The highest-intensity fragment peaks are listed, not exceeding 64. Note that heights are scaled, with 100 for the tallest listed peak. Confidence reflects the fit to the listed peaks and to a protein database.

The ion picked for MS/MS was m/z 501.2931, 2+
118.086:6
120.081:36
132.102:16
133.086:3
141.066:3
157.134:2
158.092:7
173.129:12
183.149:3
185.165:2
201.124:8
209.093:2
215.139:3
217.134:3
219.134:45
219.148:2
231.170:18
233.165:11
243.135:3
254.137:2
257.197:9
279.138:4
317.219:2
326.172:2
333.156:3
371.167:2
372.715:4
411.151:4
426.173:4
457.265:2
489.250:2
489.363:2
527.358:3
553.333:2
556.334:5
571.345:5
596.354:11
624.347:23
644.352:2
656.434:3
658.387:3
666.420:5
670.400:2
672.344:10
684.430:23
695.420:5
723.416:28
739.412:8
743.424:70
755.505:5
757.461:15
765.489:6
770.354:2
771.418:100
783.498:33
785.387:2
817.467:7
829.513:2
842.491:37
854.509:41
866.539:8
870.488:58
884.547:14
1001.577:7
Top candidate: FPVRDGVVL
Match confidence: almost certain, 99%
Alternative assignments: -
Mods: none
Error: +1.1 ppm
Bond coverage: 6 of 8
Fragment matches:
ion	m/z
b7	771.418
a7	743.424
b8	870.488
y8	854.509
a8	842.491
imm. F	120.081
internal PVRDGV	624.347
y2	231.170
y1	132.102
y7	757.461
b6	672.344
parent	1001.577
a2	217.134
y6	658.387
a6	644.352

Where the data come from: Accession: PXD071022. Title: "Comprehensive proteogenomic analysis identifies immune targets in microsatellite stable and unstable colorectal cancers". The biological source of the sample is Homo sapiens. Sample preparation did not include digestion with a protease. Mass spectrometer used: Orbitrap Ascend.